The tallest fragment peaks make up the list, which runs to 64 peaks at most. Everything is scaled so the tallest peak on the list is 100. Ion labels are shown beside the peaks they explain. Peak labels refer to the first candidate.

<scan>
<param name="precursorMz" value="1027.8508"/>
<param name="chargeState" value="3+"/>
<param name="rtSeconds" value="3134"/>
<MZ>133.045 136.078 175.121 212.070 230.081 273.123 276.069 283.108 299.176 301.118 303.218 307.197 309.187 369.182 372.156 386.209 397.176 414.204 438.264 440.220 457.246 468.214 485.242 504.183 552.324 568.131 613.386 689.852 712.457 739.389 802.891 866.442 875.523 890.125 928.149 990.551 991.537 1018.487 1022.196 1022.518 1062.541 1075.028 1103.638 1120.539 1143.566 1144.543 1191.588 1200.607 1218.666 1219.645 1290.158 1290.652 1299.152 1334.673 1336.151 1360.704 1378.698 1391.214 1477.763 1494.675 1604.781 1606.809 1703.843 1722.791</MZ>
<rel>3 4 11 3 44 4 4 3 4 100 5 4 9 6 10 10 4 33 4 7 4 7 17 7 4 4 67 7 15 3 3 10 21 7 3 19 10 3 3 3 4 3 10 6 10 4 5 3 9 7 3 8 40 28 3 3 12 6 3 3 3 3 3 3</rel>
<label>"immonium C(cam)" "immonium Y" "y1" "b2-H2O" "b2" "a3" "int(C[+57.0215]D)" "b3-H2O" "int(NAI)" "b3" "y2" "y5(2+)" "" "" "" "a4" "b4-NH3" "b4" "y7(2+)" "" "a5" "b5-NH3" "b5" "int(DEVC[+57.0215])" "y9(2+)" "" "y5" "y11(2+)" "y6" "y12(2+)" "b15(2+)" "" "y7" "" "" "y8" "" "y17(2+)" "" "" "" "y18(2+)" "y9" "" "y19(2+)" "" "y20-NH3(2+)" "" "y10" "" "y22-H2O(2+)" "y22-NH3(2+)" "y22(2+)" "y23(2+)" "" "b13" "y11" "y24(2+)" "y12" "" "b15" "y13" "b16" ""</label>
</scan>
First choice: DNAIAPTIHLNEADEVC[+57.0215]DLDYVPNVKR (prob. 99%)
Modified residues: carbamidomethylation on C17
Molecular formula: C132H209N37O46S
Precursor error: +14.0 ppm
Backbone bonds with an ion: 19 of 26
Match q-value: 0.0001
Protein: 3-oxoacyl-[acyl-carrier-protein] synthase 2 (fabF, A0A1D2KUI8)
Precursor neutral mass: 3080.531 Da

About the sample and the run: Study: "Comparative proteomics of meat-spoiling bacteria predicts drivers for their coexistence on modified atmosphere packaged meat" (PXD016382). Sample details: material: bacterial cells; medium: meat simulation medium; time: exponential growth phase. Enzymatic digestion was performed using trypsin. Acquisition: HCD on Q Exactive HF-X.